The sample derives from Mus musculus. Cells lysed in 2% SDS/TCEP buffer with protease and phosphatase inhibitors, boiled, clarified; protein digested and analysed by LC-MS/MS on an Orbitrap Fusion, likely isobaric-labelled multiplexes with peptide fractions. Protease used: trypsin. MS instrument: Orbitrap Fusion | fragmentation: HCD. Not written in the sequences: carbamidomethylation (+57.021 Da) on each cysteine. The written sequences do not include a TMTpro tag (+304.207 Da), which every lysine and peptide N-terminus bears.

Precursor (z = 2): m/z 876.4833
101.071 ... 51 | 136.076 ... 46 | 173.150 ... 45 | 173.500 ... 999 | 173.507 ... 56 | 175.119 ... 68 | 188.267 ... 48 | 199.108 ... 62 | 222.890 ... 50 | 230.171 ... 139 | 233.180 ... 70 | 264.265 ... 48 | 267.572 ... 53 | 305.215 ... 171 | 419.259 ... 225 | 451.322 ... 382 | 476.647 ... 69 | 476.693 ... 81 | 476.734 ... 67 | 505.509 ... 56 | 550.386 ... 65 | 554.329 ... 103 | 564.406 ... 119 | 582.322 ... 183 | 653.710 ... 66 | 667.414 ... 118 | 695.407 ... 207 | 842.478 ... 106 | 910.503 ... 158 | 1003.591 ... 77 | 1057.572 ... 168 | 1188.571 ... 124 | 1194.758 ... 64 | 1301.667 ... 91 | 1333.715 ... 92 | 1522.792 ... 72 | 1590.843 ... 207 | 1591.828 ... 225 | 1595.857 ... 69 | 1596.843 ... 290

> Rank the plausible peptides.
NYLFGCELK (near certain, 99%)

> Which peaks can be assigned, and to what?
136.076  immonium Y
305.215  tag ion
419.259  b1
451.322  y1
554.329  a2
564.406  y2
582.322  b2
667.414  a3
695.407  b3
842.478  b4
910.503  y5
1057.572  y6
1188.571  b7
1301.667  b8
1333.715  y8

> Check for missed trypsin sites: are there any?
No, none.